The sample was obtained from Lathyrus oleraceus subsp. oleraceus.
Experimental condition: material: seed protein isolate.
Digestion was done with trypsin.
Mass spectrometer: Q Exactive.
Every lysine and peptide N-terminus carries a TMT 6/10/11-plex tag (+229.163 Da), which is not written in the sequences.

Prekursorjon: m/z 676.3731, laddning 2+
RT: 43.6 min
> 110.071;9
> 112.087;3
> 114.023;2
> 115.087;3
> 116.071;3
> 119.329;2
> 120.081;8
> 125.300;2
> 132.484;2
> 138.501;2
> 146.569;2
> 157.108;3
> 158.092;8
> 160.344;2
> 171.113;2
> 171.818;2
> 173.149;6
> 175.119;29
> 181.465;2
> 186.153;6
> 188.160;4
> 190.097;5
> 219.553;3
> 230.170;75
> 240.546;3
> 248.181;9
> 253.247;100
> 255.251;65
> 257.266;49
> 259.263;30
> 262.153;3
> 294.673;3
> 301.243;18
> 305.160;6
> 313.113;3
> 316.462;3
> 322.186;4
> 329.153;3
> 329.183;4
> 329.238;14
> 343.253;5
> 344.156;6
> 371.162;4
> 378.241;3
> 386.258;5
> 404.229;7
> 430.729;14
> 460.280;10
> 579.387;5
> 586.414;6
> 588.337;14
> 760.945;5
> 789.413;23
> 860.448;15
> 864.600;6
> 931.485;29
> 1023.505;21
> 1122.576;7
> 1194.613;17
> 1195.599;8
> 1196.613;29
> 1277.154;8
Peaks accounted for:
intact tag	230.170
y1	175.119
b7	931.485
b5	789.413
y9	1023.505
a1	301.243
b6	860.448
b1	329.238
b3	588.337
b2	460.280
y1-NH3	158.092
immonium F	120.081
y3-NH3	404.229
y2-NH3	305.160
SNAA internal	344.156
y2	322.186
immonium R-NH3	112.087
y1-H2O	157.108
What it could be:
- VMQSNAAVFR (prob. 0.99)
Formula: C56[13C]4H99N16[15N]O16S; Explained intensity: 39%; Backbone bonds with an ion: 8 of 9; Protein: Succinate dehydrogenase [ubiquinone] flavoprotein subunit, mitochondrial (KIW84_024632, A0A9D4YG42); Protein positions: 502-511; Organism: Pisum sativum; Order taken from the database: S4-N5